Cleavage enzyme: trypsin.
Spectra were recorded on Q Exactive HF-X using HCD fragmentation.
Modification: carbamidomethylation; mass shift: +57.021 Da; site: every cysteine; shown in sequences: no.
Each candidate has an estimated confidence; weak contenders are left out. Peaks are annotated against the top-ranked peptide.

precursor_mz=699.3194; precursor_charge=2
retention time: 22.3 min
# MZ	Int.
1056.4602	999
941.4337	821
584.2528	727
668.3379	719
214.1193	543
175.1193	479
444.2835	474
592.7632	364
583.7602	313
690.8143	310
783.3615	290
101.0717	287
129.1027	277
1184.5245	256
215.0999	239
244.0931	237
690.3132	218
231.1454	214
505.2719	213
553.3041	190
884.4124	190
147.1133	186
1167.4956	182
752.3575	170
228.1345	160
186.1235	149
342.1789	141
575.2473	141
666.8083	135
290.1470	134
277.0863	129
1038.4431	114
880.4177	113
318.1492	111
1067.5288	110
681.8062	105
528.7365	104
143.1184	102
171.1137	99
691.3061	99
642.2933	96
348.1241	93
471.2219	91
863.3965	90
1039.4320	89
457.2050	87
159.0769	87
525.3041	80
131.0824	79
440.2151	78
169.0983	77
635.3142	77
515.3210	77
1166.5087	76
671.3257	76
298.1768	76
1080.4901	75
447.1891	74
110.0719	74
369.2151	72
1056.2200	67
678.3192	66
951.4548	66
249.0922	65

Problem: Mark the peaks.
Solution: y1 +R 175.1193, y2 +D 290.1470, y4 +SK 505.2719, y5 +Y 668.3379, y6 +D 783.3615, y7 +T 884.4124, y8 +G 941.4337, y8++ 471.2219, y9 +D 1056.4602, y9++ 528.7365, y10 +Q 1184.5245, y10++ 592.7632, y11++ +V 642.2933, b3 +GGV 214.1193, b4 +Q 342.1789, b5 +D 457.2050, y9-H2O 1038.4431, y9-NH3 1039.4320, y10-H2O 1166.5087, y10-NH3 1167.4956, y10-H2O++ 583.7602, y10-NH3++ 584.2528, a3 186.1235, precursor-H2O++ 690.3132, internal-GT-CO 131.0824, internal-GT 159.0769, internal-VQ 228.1345, internal-QD 244.0931, Q immonium 101.0717, precursor-H2O++ isotope 690.8143

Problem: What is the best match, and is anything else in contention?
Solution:
* GGVQDGTDYSKDR 0.99

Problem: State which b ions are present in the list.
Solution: b3, b4 and b5.